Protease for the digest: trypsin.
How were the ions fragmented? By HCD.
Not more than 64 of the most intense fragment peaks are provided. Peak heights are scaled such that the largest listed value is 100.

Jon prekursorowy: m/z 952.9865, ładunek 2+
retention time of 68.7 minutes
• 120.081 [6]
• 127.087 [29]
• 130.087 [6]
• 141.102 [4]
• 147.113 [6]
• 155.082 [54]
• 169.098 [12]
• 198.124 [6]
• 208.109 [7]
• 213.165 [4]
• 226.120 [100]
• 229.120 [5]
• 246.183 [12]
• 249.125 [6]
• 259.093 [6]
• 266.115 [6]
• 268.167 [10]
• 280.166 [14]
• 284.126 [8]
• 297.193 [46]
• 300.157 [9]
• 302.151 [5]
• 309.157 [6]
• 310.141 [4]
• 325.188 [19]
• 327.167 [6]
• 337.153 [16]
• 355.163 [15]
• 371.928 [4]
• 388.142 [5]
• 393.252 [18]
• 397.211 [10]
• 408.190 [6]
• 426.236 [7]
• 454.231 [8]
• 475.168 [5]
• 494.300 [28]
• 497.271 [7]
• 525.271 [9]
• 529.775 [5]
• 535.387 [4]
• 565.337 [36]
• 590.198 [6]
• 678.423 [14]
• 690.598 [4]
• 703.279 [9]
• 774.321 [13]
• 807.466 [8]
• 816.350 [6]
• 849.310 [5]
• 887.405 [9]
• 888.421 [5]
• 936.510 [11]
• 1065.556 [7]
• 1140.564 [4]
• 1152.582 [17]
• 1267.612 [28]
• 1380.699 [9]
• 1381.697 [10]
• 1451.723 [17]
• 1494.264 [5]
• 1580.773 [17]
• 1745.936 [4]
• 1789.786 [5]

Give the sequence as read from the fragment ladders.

The precursor appears at m/z 952.9865 with charge 2+; its neutral mass is 1903.958 Da.

Start at 19.018 (water plus a proton) and follow the y series from the C-terminus:
y1 147.113: +128.095 = K
y2 246.183: +99.070 = V
y3 393.252: +147.069 = F
y4 494.300: +101.048 = T
y5 565.337: +71.037 = A
y6 678.423: +113.086 = L/I
y7 807.466: +129.043 = E
y8 936.510: +129.044 = maybe E
y9 1065.556: +129.046 = E
y10 1152.582: +87.026 = S
y11 1267.612: +115.030 = D
y12 1380.699: +113.087 = L/I
y13 1451.723: +71.024 = A
y14 1580.773: +129.050 = E
Last y ion to whole peptide (MH+): 324.19 = an open gap

From the N-terminus, the b series, with one proton (1.007) as its origin:
b2 155.082: +154.075 = a mass that would fit G + P
b3 226.120: +71.038 = A
b4 325.188: +99.068 = V
b5 454.231: +129.043 = E
b6 525.271: +71.040 = A

These singly charged ions give only part of the sequence: [154.075 Da]AVEALDSE[129.044 Da]ELATFVK. Each L may be isoleucine.

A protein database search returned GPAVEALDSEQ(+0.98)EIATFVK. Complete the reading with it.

154.075 = GP (calculated 154.074)
129.044 = Q(+0.98) (calculated 129.043)
Whole peptide: calculated 1903.941 Da, measured 1903.958.

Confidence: 99%
Peak labels:
- Imm-F, 120.08
- a2, 127.09
- y1-NH3, 130.09
- int. PA-CO, 141.10
- y1, 147.11
- b2, 155.08
- int. PA, 169.10
- a3, 198.12
- b3-H2O, 208.11
- b3, 226.12
- int. VE, 229.12
- y2, 246.18
- int. TF, 249.13
- int. EQ(+0.98), 259.09
- int. PAV, 268.17
- a4, 297.19
- int. AVE, 300.16
- b4, 325.19
- y3, 393.25
- int. PAVE, 397.21
- a5, 426.24
- b5, 454.23
- int. SEQ(+0.98)E, 475.17
- y4, 494.30
- a6, 497.27
- b6, 525.27
- y5, 565.34
- y6, 678.42
- y7, 807.47
- y8, 936.51
- y9, 1065.56
- y10, 1152.58
- y11, 1267.61
- y12, 1380.70
- y12 isotope, 1381.70
- y13, 1451.72
- y14, 1580.77